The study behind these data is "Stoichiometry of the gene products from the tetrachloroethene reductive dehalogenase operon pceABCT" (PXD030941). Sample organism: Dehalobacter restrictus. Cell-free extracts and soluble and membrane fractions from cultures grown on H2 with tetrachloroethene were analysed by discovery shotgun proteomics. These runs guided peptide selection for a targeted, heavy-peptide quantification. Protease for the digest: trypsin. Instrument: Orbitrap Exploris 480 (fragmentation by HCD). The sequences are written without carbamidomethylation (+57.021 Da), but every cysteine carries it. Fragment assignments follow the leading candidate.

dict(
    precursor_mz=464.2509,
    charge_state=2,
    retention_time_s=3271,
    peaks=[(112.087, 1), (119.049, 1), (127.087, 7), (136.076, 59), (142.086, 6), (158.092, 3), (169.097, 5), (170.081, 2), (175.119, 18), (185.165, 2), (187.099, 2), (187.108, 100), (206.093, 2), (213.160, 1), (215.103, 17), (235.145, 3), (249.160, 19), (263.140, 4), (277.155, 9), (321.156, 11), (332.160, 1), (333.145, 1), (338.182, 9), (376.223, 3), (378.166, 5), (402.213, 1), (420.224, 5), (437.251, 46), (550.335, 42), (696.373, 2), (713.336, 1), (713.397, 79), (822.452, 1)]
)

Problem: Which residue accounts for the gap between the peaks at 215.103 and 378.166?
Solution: Gap of 163.063 observed, consistent with residue mass 163.063 for tyrosine (Y).

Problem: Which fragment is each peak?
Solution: {"175.119": "y_1 +R", "338.182": "y_2 +Y", "437.251": "y_3 +V", "550.335": "y_4 +I", "713.397": "y_5 +Y", "215.103": "b_2 +DV", "378.166": "b_3 +Y", "158.092": "y_1-NH3", "321.156": "y_2-NH3", "420.224": "y_3-NH3", "696.373": "y_5-NH3", "187.108": "a_2", "185.165": "int IV-CO", "213.160": "int IV", "235.145": "int VY-CO", "249.160": "int YI-CO", "263.140": "int VY", "277.155": "int YI", "376.223": "int VYI", "112.087": "imm R-NH3", "136.076": "imm Y"}

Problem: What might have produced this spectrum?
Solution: DVYIVYR (99%)

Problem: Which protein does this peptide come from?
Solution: NADPH-dependent glutamate synthase (gltA, A0A857DIQ5), residues 305 to 311.

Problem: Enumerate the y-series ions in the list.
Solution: y1, y2, y3, y4 and y5.

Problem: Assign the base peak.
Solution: The peak at m/z 187.108 is assigned to a_2, which represents the first 2 residues (DV), charge 1+, minus CO.

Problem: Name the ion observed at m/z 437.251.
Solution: m/z 437.251 is y_3: the last 3 residues (VYR), charge 1+.